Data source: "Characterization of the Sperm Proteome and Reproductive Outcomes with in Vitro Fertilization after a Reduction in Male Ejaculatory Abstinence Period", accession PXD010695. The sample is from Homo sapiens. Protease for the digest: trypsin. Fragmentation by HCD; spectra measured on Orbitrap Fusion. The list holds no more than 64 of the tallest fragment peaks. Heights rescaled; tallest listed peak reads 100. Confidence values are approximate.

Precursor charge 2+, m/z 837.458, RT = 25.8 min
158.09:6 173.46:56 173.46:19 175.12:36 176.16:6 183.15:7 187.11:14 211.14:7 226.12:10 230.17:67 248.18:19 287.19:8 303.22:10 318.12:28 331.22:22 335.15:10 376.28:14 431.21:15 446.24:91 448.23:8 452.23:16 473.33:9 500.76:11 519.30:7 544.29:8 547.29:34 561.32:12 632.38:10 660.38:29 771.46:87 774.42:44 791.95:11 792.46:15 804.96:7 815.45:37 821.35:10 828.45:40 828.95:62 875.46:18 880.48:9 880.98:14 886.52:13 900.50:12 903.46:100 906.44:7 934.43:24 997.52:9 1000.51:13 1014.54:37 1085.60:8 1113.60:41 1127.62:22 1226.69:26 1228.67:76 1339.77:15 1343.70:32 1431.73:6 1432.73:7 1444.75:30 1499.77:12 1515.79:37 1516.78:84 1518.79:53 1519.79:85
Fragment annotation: b6 = 903.46, b2 = 446.24, y6 = 771.46, y10 = 1228.67, tag ion = 230.17, precursor-NH3(2+) = 828.95, b5 = 774.42, b8 = 1113.60, precursor-H2O(2+) = 828.45, y8 = 1014.54, y1 = 175.12, b3 = 547.29, y11 = 1343.70, b4 = 660.38, y2-NH3 = 318.12, b9 = 1226.69, b1 = 331.22, y9 = 1127.62, a6 = 875.46, b10 = 1339.77, y3-NH3 = 431.21, b7 = 1000.51, y4 = 561.32, y7 = 900.50, a1 = 303.22, y2 = 335.15, a4 = 632.38, y8-NH3 = 997.52, y3 = 448.23, y4-NH3 = 544.29, a8 = 1085.60, PI internal = 211.14, a3 = 519.30, PI-CO internal = 183.15, y1-NH3 = 158.09
Candidate: (+229.16)-TDTINEPILLC(+57.02)R (secure)
Mods: a TMT 6/10/11-plex tag on the N-terminus and carbamidomethylation on C11
Molecular formula: C69[13C]4H125N18[15N]O23S
Protein: Asparagine--tRNA ligase, cytoplasmic (NARS1, O43776)
Protein's organism: Homo sapiens
Measured neutral mass: 1672.901 Da